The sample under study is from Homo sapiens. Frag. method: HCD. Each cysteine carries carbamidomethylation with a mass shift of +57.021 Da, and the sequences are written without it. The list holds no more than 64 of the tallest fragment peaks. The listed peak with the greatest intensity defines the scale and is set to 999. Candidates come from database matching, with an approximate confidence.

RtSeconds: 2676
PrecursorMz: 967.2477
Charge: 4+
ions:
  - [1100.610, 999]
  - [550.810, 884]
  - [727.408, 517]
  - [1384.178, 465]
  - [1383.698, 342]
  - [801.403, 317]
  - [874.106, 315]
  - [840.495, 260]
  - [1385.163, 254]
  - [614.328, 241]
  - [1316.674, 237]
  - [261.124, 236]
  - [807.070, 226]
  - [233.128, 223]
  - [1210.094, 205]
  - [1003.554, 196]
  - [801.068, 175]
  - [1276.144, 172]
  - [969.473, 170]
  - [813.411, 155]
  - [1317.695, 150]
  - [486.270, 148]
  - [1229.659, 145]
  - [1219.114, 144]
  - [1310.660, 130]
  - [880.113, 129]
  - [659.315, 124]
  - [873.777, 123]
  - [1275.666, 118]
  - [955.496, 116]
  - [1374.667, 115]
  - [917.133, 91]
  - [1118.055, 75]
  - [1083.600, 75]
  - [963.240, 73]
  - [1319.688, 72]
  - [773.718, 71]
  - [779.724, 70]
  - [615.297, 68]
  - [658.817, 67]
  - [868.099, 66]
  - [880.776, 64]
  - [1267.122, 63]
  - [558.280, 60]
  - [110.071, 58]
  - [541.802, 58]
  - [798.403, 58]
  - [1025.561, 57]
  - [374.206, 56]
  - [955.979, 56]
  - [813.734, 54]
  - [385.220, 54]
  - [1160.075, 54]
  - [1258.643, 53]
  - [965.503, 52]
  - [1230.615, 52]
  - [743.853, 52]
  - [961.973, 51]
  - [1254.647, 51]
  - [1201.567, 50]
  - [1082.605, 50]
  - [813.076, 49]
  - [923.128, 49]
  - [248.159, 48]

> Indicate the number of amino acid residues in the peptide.
Its length is 35 residues.

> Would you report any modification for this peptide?
Modifications to report: none.

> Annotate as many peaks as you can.
imm(H) 110.071 | PY-CO internal 233.128 | y2 248.159 | PY internal 261.124 | PYI internal 374.206 | y3 385.220 | y4 486.270 | y9-H2O(2+) 541.802 | y9(2+) 550.810 | b10(2+) 558.280 | y5 614.328 | b11(2+) 615.297 | b12(2+) 658.817 | y6 727.408 | b14(2+) 743.853 | b23(3+) 813.076 | y7 840.495 | b18(2+) 969.473 | y8 1003.554 | y9-H2O 1082.605 | y9-NH3 1083.600 | y9 1100.610 | b21(2+) 1118.055 | b22-NH3(2+) 1160.075 | b23-H2O(2+) 1210.094 | b23(2+) 1219.114 | y10 1229.659 | b24-NH3(2+) 1267.122 | b24(2+) 1275.666 | b25-NH3(2+) 1310.660 | y11 1316.674 | b26-H2O(2+) 1374.667 | b26(2+) 1383.698

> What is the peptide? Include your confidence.
KPAHGAHWTENSLGNSLHPTVTTISEPYIIQTHTK - almost certain